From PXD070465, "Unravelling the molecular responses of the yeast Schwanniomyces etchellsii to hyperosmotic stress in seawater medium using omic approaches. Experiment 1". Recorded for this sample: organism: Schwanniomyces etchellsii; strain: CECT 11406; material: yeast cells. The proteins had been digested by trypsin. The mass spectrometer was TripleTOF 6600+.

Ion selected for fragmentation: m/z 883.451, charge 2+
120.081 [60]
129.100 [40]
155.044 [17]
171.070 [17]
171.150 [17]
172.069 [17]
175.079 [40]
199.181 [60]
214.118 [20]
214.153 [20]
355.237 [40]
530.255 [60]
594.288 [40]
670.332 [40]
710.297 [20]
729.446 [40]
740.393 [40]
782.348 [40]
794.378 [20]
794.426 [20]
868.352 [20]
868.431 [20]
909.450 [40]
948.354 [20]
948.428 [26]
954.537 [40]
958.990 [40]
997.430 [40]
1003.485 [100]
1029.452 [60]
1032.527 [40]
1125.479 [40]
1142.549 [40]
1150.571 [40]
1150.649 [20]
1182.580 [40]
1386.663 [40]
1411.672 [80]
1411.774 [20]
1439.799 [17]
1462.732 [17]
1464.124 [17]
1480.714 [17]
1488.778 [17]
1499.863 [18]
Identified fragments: y4 at 530.255; y8 at 1003.485; y9 at 1150.571; y12 at 1411.672; b3 at 355.237; b13 at 1462.732; a2 at 199.181; imm(F) at 120.081
ID: ILQFGGFSWSLPEER (confidence 0.90)
PTMs: none; Molecular formula: C83H120N20O23; Bond coverage: 5 of 14; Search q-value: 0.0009; Observed mass: 1764.887 Da